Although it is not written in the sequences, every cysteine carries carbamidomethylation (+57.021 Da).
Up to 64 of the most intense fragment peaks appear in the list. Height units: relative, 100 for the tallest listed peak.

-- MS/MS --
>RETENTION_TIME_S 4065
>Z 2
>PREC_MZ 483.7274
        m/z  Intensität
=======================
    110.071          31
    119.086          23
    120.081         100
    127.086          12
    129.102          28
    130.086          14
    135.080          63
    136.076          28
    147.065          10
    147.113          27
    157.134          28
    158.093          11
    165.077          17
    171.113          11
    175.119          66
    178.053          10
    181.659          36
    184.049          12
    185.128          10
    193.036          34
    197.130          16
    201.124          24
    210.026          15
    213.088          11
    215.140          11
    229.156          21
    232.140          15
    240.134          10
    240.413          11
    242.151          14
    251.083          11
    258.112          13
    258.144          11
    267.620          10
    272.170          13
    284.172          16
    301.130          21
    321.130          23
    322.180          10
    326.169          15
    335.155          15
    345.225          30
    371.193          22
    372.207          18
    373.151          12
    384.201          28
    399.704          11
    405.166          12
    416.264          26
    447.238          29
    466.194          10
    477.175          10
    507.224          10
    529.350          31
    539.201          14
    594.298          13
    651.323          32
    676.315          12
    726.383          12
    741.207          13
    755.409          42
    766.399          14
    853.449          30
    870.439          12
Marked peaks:
y1: 147.113
y2: 284.172
y3: 447.238
y4: 594.298
y5: 651.323
y5^2+: 326.169
y6^2+: 399.704
b4: 373.151
y1-18: 129.102
y1-17: 130.086
Imm-H: 110.071
Imm-F: 120.081
Imm-Y: 136.076
Peptide call: (pyro)-QGFGFYHK, probability 99%
Chemical formula: C48H59N11O11
Monoisotopic mass: 965.4396 Da
Precursor mass error: +0.7 ppm
Share of listed intensity explained: 27%
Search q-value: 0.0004
Source protein: Aminopeptidase N (pepN, L7N655)
Protein positions: 236-243
Species: Mycobacterium tuberculosis
Measured neutral mass: 965.440 Da

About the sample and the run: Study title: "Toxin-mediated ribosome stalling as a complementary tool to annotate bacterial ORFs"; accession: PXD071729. Organism(s): Mycobacterium tuberculosis H37Rv. The protease used was trypsin. The data come from Orbitrap Eclipse.